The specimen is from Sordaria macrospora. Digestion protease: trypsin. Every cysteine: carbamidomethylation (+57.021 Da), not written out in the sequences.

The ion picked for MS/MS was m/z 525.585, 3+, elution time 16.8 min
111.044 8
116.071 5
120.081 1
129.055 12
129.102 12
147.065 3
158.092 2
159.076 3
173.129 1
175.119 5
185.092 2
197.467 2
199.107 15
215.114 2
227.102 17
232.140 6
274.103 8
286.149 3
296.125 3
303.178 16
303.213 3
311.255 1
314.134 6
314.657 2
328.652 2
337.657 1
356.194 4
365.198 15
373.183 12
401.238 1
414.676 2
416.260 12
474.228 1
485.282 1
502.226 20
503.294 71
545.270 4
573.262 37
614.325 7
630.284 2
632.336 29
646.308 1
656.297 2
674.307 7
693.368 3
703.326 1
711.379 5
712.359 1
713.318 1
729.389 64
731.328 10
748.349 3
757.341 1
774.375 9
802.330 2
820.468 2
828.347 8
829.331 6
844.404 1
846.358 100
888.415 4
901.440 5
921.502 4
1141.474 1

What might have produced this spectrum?
RTDEATGDPESLAGR (99%)

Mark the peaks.
846.358 b8; 503.294 y5; 729.389 y7; 573.262 b5; 632.336 y6; 502.226 b4; 227.102 internal PE; 303.178 y3; 365.198 y7++; 199.107 internal PE-CO; 373.183 b3; 416.260 y4; 731.328 b7; 274.103 internal TGD; 828.347 b8-H2O; 674.307 b6; 614.325 y6-H2O; 829.331 b8-NH3; 314.134 internal PES; 232.140 y2; 175.119 y1; 901.440 y9; 711.379 y7-H2O; 545.270 a5; 356.194 y7-H2O++; 286.149 y3-NH3; 159.076 internal TG; 296.125 internal PES-H2O; 158.092 y1-NH3; 328.652 b6-H2O++; 215.114 y2-NH3; 656.297 b6-H2O; 414.676 b8-H2O++; 1141.474 b11-H2O; 474.228 a4; 713.318 b7-H2O; 337.657 b6++; 485.282 y5-H2O; 712.359 y7-NH3

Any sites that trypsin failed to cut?
Yes; the enzyme missed 1, after R1.

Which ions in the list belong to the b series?
b3, b4, b5, b6, b7 and b8.

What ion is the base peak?
At m/z 846.358 the ion is b8, which denotes the first 8 residues (RTDEATGD), charge 1+.